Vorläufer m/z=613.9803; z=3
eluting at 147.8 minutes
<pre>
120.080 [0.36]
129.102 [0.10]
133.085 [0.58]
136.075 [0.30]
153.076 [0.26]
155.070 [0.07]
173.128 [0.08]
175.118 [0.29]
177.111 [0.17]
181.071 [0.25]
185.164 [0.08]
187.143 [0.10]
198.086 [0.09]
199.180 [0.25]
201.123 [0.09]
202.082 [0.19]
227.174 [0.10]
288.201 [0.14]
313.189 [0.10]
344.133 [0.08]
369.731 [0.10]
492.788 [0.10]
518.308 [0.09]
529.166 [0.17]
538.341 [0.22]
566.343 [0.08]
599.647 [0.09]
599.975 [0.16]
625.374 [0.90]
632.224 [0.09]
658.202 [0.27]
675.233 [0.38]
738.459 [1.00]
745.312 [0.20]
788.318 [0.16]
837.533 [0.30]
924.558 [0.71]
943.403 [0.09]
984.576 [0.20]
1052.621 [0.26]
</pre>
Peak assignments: y6 = 738.459, y5 = 625.374, y8 = 924.558, b5 = 675.233, y7 = 837.533, immonium Y = 136.075, y1 = 175.118, a1 = 153.076, y9 = 1052.621, internal LL-28 = 199.180, b1 = 181.071, y4 = 538.341, b6 = 788.318, y2 = 288.201, y5(2+) = 313.189, y6(2+) = 369.731, internal LL = 227.174, internal IS = 201.123, internal IS-28 = 173.128, b2 = 344.133
Suggested sequence: (+43.01)-HYSDELQSVISHLLR, probability 99%
Formula: C80H126N24O26
Calculated mass: 1838.9275 Da
Error: -4.6 ppm
Matched intensity: 65%
Source protein: Sorting nexin-4 (SNX4, O95219)
Residues: 225-239
Species: Homo sapiens

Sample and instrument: The sample was prepared from Homo sapiens. Experimental condition: run type: fraction series; strain: HEK293; material: cells; dose: 1 mg peptide; fraction: 03. The sample was digested using trypsin. Fragmentation used: HCD.